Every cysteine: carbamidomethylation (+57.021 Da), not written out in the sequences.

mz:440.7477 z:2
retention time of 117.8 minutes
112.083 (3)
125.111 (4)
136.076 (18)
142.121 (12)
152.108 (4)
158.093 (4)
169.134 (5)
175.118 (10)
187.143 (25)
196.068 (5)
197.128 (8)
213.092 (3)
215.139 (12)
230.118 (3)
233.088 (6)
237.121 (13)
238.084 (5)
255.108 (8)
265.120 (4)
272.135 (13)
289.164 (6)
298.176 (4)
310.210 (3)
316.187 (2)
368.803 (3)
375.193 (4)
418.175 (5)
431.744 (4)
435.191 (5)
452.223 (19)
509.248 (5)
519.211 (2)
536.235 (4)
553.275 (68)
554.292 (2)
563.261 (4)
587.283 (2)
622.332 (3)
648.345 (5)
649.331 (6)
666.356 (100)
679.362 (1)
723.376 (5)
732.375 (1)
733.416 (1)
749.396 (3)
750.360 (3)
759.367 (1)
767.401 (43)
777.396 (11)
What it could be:
1) LTLTYNR (firm, 99%)
Modifications: none | Monoisotopic mass: 879.4814 Da | Error: -0.6 ppm | Backbone bonds with an ion: 6 of 6 | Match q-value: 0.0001 | Residues the ladder does not order: none
Identified fragments: {"imm. Y": 136.076, "y1-NH3": 158.093, "y1": 175.118, "a2": 187.143, "b2-H2O": 197.128, "b2": 215.139, "internal TY-CO": 237.121, "internal TY": 265.120, "y2-NH3": 272.135, "y2": 289.164, "internal TLT-H2O": 298.176, "b3-H2O": 310.210, "internal TLT": 316.187, "parent-H2O++": 431.744, "y3-NH3": 435.191, "y3": 452.223, "y4": 553.275, "y5-H2O": 648.345, "y5-NH3": 649.331, "y5": 666.356, "y6-H2O": 749.396, "y6": 767.401}

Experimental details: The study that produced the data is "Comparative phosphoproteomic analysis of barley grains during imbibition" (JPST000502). Proteins were digested with trypsin. The mass spectrometer was TripleTOF 5600.